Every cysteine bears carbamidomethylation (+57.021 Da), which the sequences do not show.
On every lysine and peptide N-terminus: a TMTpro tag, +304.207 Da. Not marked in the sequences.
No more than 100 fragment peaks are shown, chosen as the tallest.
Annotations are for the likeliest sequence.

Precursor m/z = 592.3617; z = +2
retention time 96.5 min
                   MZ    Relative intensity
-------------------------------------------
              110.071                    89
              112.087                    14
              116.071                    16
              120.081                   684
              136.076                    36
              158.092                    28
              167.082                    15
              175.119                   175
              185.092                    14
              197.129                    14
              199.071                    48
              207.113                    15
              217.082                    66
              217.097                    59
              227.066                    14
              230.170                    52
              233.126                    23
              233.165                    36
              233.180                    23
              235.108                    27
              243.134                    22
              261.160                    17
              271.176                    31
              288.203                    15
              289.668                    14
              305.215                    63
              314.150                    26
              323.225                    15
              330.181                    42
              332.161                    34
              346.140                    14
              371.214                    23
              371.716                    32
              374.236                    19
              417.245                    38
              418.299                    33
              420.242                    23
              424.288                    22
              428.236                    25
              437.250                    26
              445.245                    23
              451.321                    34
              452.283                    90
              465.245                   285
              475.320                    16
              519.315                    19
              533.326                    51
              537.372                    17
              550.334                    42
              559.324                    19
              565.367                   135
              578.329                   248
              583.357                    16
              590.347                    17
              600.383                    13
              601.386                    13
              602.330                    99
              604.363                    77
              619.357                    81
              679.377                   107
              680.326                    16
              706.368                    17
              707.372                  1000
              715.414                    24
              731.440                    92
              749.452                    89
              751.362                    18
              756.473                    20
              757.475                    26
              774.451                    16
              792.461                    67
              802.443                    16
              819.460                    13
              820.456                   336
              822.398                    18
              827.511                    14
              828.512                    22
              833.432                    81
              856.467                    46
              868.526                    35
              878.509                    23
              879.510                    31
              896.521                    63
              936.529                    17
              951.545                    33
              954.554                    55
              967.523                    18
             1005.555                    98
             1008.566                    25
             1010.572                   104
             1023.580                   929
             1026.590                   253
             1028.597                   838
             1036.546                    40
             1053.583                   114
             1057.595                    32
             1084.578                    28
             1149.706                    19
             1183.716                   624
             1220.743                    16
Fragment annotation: 175.119 = y1; 288.203 = y2; 619.357 = y5; 452.283 = b1; 565.367 = b2; 749.452 = b4; 896.521 = b5; 158.092 = y1-NH3; 271.176 = y2-NH3; 602.330 = y5-NH3; 715.414 = y6-NH3; 731.440 = b4-H2O; 878.509 = b5-H2O; 424.288 = a1; 537.372 = a2; 868.526 = a5; 583.357 = prec-H2O++; 1183.716 = prec; 112.087 = immonium R-NH3; 120.081 = immonium F; 305.215 = tag ion
Sequence: FLPSFLR (confidence 0.95)
Mods: only the fixed ones | Precursor error: +0.2 ppm | Backbone bonds with an ion: 5 of 6 | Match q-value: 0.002 | Protein match: HECT and RLD domain containing E3 ubiquitin protein ligase family member 1 (Herc1, A0A0G2JTT6) | Neutral mass: 1182.709 Da | Order not shown by the fragments: P3-S4
Likely interfering peptide: DLGQDLAGVIAIQR, charge 3, m/z 591.68; its peaks: 533.326 = b2; 590.347 = b3; 600.383 = y5; 756.473 = y7; 827.511 = y8; 833.432 = b5

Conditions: The biological source of the sample is Rattus norvegicus. Experimental condition: material: hippocampus; time: young adult (8 weeks old at start); tmt mix: ethanol gavage and water gavage rats; fraction: 3. The digest was prepared with trypsin. Acquisition was done on Q Exactive HF.